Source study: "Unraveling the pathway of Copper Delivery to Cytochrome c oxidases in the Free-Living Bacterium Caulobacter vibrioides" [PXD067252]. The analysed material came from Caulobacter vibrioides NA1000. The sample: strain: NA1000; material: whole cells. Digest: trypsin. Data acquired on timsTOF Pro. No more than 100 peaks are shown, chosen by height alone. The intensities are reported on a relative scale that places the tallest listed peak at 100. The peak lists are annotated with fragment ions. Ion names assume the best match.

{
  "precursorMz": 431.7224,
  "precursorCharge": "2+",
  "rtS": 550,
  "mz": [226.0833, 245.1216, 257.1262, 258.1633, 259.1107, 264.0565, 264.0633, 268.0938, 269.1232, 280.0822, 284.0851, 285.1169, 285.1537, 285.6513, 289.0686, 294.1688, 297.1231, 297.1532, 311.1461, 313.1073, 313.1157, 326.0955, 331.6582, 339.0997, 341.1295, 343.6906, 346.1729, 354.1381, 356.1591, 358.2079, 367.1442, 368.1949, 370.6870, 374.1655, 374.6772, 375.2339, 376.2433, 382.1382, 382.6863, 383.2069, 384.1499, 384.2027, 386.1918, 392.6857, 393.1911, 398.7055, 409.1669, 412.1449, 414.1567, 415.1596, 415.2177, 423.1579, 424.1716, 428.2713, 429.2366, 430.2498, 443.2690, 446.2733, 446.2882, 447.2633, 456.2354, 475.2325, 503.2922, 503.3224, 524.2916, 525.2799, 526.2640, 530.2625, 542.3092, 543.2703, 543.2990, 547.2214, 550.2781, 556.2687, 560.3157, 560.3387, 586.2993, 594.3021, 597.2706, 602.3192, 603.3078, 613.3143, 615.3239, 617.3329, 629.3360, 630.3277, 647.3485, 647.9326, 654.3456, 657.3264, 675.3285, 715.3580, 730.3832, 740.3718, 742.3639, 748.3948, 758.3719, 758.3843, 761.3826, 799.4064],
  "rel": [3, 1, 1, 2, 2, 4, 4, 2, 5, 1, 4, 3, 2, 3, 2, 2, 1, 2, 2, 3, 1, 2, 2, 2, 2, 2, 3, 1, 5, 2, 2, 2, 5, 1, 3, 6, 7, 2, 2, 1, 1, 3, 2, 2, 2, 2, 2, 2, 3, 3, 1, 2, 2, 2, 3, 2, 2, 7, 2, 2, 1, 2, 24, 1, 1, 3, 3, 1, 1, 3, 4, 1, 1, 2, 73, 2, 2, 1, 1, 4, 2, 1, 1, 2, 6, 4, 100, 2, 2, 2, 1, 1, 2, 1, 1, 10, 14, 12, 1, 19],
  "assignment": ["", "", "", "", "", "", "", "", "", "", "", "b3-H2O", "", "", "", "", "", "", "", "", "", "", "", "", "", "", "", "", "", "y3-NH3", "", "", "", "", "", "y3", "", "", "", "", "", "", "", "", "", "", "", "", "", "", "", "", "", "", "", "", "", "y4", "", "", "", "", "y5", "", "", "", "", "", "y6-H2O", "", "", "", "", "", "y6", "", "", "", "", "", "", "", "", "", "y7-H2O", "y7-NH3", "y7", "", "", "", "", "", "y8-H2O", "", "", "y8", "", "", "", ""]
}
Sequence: NTSGGATVR (prob. 0.99)
Chemical formula: C33H59N13O14
Error: -0.2 ppm
Cleavages seen: 6 of 8
Organism: Caulobacter vibrioides
Residues the ladder does not order: T7-R9